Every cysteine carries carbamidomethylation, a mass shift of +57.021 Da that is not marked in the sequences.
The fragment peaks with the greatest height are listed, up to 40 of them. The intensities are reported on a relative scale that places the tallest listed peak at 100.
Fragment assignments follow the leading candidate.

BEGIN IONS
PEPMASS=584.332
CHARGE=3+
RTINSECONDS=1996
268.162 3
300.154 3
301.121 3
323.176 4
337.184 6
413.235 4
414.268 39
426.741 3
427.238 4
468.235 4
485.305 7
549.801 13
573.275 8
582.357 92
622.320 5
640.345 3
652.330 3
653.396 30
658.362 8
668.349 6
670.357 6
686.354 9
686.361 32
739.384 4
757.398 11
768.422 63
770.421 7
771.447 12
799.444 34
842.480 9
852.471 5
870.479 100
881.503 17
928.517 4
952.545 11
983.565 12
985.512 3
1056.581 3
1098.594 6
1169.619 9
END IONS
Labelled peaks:
ion	m/z
b8	870.479
y6	582.357
y8	768.422
y4	414.268
b7	799.444
b6	686.361
y7	653.396
y9	881.503
b10++	549.801
a7	771.447
b9	983.565
y10	952.545
a8	842.480
b11	1169.619
a6	658.362
b5	573.275
y5	485.305
b10	1098.594
b6-H2O	668.349
internal-APAP	337.184
b8-H2O	852.471
b4-H2O	468.235
b8-NH3++	427.238
internal-LAID	413.235
internal-AID	300.154
b8-H2O++	426.741
First choice: KGHYSLLAIDAPAPAVK (very high, 99%)
Backbone bonds with an ion: 9 of 16; Observed mass: 1749.974 Da; Residues whose order the peaks leave open: K1-S5, P14-K17

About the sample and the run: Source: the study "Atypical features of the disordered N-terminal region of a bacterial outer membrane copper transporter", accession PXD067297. Source species: Caulobacter vibrioides NA1000. Sample conditions: strain: NA1000; medium: PYE. Digest: trypsin. Acquisition instrument: timsTOF Pro.